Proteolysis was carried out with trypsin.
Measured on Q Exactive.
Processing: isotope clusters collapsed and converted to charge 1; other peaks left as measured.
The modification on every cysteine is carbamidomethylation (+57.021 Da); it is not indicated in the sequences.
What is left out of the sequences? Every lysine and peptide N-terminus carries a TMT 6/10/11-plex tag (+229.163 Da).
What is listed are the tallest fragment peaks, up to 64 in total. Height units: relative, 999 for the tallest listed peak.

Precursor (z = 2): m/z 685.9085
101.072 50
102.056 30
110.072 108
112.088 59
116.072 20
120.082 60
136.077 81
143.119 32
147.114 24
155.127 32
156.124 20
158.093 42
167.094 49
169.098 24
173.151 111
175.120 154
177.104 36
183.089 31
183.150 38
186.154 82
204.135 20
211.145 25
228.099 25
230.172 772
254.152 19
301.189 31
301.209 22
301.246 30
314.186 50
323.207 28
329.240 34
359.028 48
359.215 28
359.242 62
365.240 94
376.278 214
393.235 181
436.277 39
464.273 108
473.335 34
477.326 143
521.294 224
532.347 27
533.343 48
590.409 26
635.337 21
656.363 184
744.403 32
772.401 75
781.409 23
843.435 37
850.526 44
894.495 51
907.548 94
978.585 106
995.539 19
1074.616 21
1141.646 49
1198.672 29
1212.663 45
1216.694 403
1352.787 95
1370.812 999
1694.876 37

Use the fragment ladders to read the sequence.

The precursor has m/z 685.9085 and charge 2+, which gives a neutral mass of 1369.802 Da.

With water plus a proton (19.018) as the starting point, the y ladder from the C-terminus reads:
y1 376.278: +357.260 = K(+229.16)
y2 477.326: +101.048 = T
y3 590.409: +113.083 = L/I
y5 850.526: +260.117 = tentatively L/I + M(+15.99), or P + Y, order unknown
y6 907.548: +57.022 = G
y7 978.585: +71.037 = A
MH+ exceeds the last y ion by 392.22, corresponding to Y with the terminal +229.16

b ions, from the N-terminus, starting at a proton (1.007):
b1 393.235: +392.228 = Y with the terminal +229.16
b2 464.273: +71.038 = A
b3 521.294: +57.021 = G
b5 781.409: +260.115 = tentatively L/I + M(+15.99), or P + Y, order unknown
b6 894.495: +113.086 = L/I
b7 995.539: +101.044 = T
Between the last b ion and the whole peptide (MH+ - H2O): 357.26 = K(+229.16)

So far the sequence reads YAG(260.115 Da)LTK, with masses in place of the unread parts. Read L as L or I.

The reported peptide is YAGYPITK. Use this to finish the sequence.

260.115 = YP (calculated 260.116)
Peptide mass: 1369.801 Da (calculated).

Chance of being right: 99%
Identified fragments: 136.077 is imm(Y), 230.172 is whole tag, 365.240 is a1, 376.278 is y1, 393.235 is b1, 436.277 is a2, 464.273 is b2, 477.326 is y2, 521.294 is b3, 590.409 is y3, 781.409 is b5, 850.526 is y5, 894.495 is b6, 907.548 is y6, 978.585 is y7, 995.539 is b7, 1370.812 is precursor